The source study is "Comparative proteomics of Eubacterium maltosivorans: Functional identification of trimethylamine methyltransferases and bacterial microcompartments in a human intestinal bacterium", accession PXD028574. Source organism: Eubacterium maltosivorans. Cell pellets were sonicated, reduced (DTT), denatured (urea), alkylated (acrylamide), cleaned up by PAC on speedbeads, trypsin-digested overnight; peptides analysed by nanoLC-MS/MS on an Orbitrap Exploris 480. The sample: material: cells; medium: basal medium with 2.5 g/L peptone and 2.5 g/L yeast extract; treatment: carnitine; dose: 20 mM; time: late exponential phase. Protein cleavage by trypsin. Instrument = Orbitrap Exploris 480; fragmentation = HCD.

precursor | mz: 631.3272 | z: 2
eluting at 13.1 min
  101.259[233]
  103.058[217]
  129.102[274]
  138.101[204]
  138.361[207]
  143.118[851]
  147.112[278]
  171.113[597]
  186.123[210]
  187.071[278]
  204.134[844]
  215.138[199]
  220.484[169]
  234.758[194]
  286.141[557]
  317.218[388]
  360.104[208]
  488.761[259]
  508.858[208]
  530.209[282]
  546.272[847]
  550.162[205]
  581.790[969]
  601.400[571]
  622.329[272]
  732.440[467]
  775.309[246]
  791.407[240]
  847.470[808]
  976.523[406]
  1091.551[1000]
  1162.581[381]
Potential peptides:
- VADEDMGKVIGK | firm
Elemental formula: C53H92N14O19S; Backbone bonds with an ion: 9 of 11; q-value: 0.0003; Protein's organism: Eubacterium maltosivorans; Precursor neutral mass: 1260.640 Da; Order not fixed by the main ion series: G7-V9
Peak assignments: 147.11 [y1], 204.13 [y2], 317.22 [y3], 601.40 [y6], 732.44 [y7], 847.47 [y8], 976.52 [y9], 488.76 [y9++], 1091.55 [y10], 546.27 [y10++], 1162.58 [y11], 581.79 [y11++], 171.11 [b2], 286.14 [b3], 530.21 [b5], 129.10 [y1-H2O], 186.12 [y2-H2O], 143.12 [a2], 622.33 [precursor-H2O++], 187.07 [int AD], 360.10 [int DED]